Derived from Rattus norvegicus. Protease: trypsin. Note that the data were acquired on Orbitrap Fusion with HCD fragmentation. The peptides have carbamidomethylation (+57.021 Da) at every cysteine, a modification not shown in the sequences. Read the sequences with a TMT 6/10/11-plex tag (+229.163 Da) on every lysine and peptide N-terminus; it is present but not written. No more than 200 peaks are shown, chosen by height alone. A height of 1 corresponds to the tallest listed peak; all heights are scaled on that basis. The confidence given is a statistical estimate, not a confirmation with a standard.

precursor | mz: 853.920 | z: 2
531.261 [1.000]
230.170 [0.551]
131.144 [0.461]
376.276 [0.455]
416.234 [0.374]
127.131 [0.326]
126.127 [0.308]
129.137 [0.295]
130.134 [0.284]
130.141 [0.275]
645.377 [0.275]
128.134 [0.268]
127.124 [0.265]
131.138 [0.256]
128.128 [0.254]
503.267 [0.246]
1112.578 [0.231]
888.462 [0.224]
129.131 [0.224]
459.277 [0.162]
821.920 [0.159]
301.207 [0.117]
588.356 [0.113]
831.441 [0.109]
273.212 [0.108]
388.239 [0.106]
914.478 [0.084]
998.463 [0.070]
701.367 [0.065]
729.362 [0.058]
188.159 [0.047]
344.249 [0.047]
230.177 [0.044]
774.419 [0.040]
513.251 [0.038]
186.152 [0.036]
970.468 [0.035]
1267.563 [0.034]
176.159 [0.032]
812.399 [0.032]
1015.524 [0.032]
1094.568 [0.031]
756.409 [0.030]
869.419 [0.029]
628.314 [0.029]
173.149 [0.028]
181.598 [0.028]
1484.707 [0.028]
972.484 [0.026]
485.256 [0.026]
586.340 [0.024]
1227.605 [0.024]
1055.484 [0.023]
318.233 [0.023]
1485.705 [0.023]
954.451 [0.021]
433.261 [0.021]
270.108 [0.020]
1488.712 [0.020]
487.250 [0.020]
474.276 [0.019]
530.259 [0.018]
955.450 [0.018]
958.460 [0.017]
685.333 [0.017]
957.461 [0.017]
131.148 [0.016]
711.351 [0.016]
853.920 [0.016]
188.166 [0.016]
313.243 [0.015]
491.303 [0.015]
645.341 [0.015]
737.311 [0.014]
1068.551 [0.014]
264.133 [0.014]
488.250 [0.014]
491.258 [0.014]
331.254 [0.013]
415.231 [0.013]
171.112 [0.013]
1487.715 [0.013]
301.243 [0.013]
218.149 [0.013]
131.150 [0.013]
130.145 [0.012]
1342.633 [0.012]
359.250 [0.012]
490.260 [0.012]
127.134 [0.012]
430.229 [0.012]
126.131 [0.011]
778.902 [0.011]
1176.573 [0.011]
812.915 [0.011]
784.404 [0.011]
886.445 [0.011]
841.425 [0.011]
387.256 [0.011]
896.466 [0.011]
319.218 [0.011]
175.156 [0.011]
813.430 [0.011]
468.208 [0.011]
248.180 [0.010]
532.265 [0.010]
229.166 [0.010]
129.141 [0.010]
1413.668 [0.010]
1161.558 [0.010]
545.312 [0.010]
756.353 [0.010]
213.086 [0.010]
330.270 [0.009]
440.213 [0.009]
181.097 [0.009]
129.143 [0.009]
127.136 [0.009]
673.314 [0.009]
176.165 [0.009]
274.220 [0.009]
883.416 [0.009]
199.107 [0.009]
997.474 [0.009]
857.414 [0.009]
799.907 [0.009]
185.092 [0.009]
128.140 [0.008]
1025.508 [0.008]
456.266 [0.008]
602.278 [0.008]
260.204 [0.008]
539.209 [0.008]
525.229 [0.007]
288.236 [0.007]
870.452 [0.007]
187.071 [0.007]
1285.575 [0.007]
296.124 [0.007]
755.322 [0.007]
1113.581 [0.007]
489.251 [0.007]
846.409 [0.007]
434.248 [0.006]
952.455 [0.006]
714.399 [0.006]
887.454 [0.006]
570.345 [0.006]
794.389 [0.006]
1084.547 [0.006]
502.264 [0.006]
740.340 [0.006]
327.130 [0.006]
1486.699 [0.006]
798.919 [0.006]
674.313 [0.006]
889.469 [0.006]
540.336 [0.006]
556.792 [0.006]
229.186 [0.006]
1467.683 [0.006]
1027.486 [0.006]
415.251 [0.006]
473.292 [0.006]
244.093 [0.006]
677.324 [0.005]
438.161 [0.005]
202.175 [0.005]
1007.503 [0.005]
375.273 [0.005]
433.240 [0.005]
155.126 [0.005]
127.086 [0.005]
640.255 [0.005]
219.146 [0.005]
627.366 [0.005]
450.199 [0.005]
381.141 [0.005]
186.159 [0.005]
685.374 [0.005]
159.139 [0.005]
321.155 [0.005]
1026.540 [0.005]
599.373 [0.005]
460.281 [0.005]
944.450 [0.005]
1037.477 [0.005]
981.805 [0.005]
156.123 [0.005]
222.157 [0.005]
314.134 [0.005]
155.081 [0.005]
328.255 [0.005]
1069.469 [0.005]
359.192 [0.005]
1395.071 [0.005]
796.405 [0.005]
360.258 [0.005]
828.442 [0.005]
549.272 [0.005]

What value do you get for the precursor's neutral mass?
A neutral mass of 1705.825 Da follows from (m/z − 1.00728) × 2.

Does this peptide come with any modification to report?
Yes, the peptide carries oxidation on M6.

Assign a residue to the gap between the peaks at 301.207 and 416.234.
The gap amounts to 115.027; the matching residue is aspartate (D) at residue mass 115.027.

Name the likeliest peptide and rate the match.
ADDPTM[Oxidation]GEGPDK - 99%

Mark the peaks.
tag reporter = 126.127, tag reporter = 126.131, int(GP-CO) = 127.086, tag reporter = 127.124, tag reporter = 127.131, tag reporter = 127.134, tag reporter = 127.136, tag reporter = 128.128, tag reporter = 128.134, tag reporter = 128.140, tag reporter = 129.131, tag reporter = 129.137, tag reporter = 129.141, tag reporter = 129.143, tag reporter = 130.134, tag reporter = 130.141, tag reporter = 130.145, tag reporter = 131.138, tag reporter = 131.144, tag reporter = 131.148, tag reporter = 131.150, int(GP) = 155.081, int(PT-CO) = 171.112, int(PT-H2O) = 181.097, int(DP-CO) = 185.092, int(GE) = 187.071, int(PT) = 199.107, int(DP) = 213.086, cleaved tag = 230.170, int(GEG) = 244.093, int(GPD) = 270.108, a1 = 273.212, int(DPT-H2O) = 296.124, b1 = 301.207, int(DPT) = 314.134, y1-NH3 = 359.250, y1 = 376.276, a2 = 388.239, b2 = 416.234, y2-H2O = 473.292, y2-NH3 = 474.276, y2 = 491.303, a3 = 503.267, b3-H2O = 513.251, b3 = 531.261, b3 isotope = 532.265, y3-H2O = 570.345, y3 = 588.356, y4-H2O = 627.366, b4 = 628.314, y4 = 645.377, a5 = 701.367, b5-H2O = 711.351, b5 = 729.362, y5-H2O = 756.409, y5 = 774.419, b6-CH4SO = 812.399, y6-H2O = 813.430, parent-CH4SO^2 = 821.920, y6 = 831.441, parent^2 = 853.920, b7-CH4SO = 869.419, y7-CH4SO = 914.478, b8-CH4SO = 998.463, y8-CH4SO = 1015.524, b9-CH4SO = 1055.484, y9-CH4SO = 1112.578, y9-CH4SO isotope = 1113.581, y9 = 1176.573, y10-CH4SO = 1227.605, b11-CH4SO = 1267.563, y11-CH4SO = 1342.633

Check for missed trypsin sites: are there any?
It has none.

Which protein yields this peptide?
Syntaxin-binding protein 1 (Stxbp1, P61765), residues 214 to 225.